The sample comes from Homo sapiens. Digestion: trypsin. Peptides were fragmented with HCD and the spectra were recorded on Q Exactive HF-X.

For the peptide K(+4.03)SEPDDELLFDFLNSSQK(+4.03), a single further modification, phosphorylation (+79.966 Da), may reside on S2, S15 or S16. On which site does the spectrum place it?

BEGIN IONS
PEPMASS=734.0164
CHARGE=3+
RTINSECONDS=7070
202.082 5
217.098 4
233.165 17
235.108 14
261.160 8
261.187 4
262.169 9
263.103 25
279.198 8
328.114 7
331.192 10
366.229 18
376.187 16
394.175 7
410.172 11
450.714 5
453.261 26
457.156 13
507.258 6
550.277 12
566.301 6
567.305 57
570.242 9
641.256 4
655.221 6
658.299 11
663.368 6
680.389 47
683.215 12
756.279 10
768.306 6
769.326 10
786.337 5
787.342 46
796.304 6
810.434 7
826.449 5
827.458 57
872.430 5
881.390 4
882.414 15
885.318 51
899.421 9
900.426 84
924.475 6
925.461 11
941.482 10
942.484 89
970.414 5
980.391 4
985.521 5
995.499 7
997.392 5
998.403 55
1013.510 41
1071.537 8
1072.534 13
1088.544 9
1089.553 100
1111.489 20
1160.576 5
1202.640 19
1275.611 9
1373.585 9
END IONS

ion(s): y7 at 827.458, y8 at 942.484 and y9 at 1089.553 | fits: S2 | does not fit: S15. A modification at S2 accounts for y7 at 827.458, y8 at 942.484 and y9 at 1089.553, whereas one at S16 does not. The site is S2: K(+4.03)S(+79.97)EPDDELLFDFLNSSQK(+4.03).

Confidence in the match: 99%
Labelled peaks:
  279.20 y2
  366.23 y3
  453.26 y4
  567.31 y5
  680.39 y6
  827.46 y7
  942.48 y8
  1089.55 y9
  1202.64 y10
  756.28 b6
  885.32 b7
  998.40 b8
  1111.49 b9
  1373.59 b11
  261.19 y2-H2O
  262.17 y2-NH3
  550.28 y5-NH3
  663.37 y6-NH3
  810.43 y7-NH3
  924.48 y8-H2O
  925.46 y8-NH3
  1071.54 y9-H2O
  1072.53 y9-NH3
  331.19 b3-H3PO4
  658.30 b6-H3PO4
  787.34 b7-H3PO4
  394.18 b7-H3PO4²⁺
  900.43 b8-H3PO4
  980.39 b8-H2O
  450.71 b8-H3PO4²⁺
  1013.51 b9-H3PO4
  507.26 b9-H3PO4²⁺
  1160.58 b10-H3PO4
  1275.61 b11-H3PO4
  970.41 a8
  202.08 internal-NS
  233.17 internal-LF-CO
  235.11 internal-FD-CO
  261.16 internal-LF
  263.10 internal-FD
  328.11 internal-PDD
  376.19 internal-LFD
  410.17 internal-FDF
  457.16 internal-EPDD
  570.24 internal-PDDEL